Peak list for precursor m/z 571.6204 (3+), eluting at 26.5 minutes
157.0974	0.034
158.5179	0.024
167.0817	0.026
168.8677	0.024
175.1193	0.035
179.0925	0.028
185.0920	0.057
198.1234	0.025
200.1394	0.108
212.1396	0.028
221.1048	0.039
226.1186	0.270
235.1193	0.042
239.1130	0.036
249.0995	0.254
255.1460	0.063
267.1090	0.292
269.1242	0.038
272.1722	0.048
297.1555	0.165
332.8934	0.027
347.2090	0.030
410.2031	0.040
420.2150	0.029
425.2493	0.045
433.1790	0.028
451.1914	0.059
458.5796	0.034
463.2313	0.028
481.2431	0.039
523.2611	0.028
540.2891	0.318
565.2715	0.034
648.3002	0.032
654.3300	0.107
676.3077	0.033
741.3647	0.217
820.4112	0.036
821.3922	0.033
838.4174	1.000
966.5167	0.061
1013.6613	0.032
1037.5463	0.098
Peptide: (+42.01)-SHPSPQAKPSNPGNPR
Match probability: 0.99
Mods: acetylation on the N-terminus
Theoretical neutral mass: 1711.8390 Da
Bonds covered: 10 of 15
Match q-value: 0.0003
From protein: Peptidyl-prolyl cis-trans isomerase D (PPID, F7DFM9)
Protein positions: 2-17
Species: Equus caballus
Order not shown by the fragments: S1-H2, P3-S4, P5-Q6, P12-N14
Explained peaks:
157.0974	0.034 "int(PS-CO)"
158.5179	0.024 "?"
167.0817	0.026 "int(PS-H2O)"
168.8677	0.024 "?"
175.1193	0.035 "y1"
179.0925	0.028 "?"
185.0920	0.057 "int(PS)"
198.1234	0.025 "int(PQ-CO)"
200.1394	0.108 "int(AK)"
212.1396	0.028 "?"
221.1048	0.039 "?"
226.1186	0.270 "int(PQ)"
235.1193	0.042 "int(HP)"
239.1130	0.036 "a2"
249.0995	0.254 "b2-H2O"
255.1460	0.063 "y2-NH3"
267.1090	0.292 "b2"
269.1242	0.038 "int(NPG)"
272.1722	0.048 "y2"
297.1555	0.165 "int(PQA)"
332.8934	0.027 "?"
347.2090	0.030 "?"
410.2031	0.040 "int(PSPQ)"
420.2150	0.029 "?"
425.2493	0.045 "int(PQAK)"
433.1790	0.028 "b4-H2O"
451.1914	0.059 "b4"
458.5796	0.034 "?"
463.2313	0.028 "?"
481.2431	0.039 "int(PSPQA)"
523.2611	0.028 "y5-NH3"
540.2891	0.318 "y5"
565.2715	0.034 "?"
648.3002	0.032 "?"
654.3300	0.107 "y6"
676.3077	0.033 "b6"
741.3647	0.217 "y7"
820.4112	0.036 "y8-H2O"
821.3922	0.033 "y8-NH3"
838.4174	1.000 "y8"
966.5167	0.061 "y9"
1013.6613	0.032 "?"
1037.5463	0.098 "y10"

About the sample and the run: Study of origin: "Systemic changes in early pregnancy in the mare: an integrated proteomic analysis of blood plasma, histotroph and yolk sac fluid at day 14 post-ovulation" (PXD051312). The sample material stems from Equus caballus. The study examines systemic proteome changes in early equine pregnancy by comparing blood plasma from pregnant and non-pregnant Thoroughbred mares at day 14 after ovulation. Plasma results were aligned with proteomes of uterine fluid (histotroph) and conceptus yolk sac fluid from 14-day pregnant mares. Digestion: trypsin. Dissociation method: HCD.